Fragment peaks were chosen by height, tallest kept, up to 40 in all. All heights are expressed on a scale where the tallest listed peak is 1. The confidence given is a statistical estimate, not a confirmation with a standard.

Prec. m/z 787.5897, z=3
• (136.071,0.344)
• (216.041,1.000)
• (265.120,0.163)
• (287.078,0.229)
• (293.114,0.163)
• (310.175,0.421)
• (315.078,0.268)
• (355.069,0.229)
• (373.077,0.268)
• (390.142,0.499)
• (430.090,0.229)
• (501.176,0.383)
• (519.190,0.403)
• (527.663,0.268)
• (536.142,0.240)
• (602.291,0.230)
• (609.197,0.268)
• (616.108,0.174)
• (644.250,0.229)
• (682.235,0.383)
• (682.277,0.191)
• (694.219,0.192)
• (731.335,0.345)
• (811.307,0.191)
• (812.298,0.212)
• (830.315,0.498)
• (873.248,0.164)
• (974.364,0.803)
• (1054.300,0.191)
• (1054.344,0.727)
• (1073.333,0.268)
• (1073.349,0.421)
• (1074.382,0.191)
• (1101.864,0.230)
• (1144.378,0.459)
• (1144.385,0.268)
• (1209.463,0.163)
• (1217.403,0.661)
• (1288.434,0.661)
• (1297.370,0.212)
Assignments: 265.120: internal YE-CO, 293.114: internal YE, 315.078: internal Y[+79.9663]A, 390.142: y2, 501.176: y3-H2O, 519.190: y3, 609.197: y7 2+, 644.250: b5, 694.219: b10 2+, 811.307: y5, 812.298: b7-H2O, 830.315: b7, 974.364: y6, 1073.333: b8, 1101.864: y14 2+, 1144.378: b9, 1217.403: y7, 1288.434: y8
Best match: ASNKY[+79.9663]GEY[+79.9663]AY[+79.9663]YEYEY[+79.9663]K
Probability: 50%
Other possibilities: ASNKY[+79.9663]GEY[+79.9663]AYY[+79.9663]EYEY[+79.9663]K (30%); ASNKY[+79.9663]GEY[+79.9663]AY[+79.9663]Y[+79.9663]EYEYK (15%)
The fragments leave the site open.

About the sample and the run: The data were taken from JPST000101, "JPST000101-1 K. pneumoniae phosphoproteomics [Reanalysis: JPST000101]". The sample under study is from Klebsiella pneumoniae. Sample conditions: extract: phosphopeptide enrichment. Cleaved with trypsin. Tandem mass spectra were obtained on TripleTOF 5600.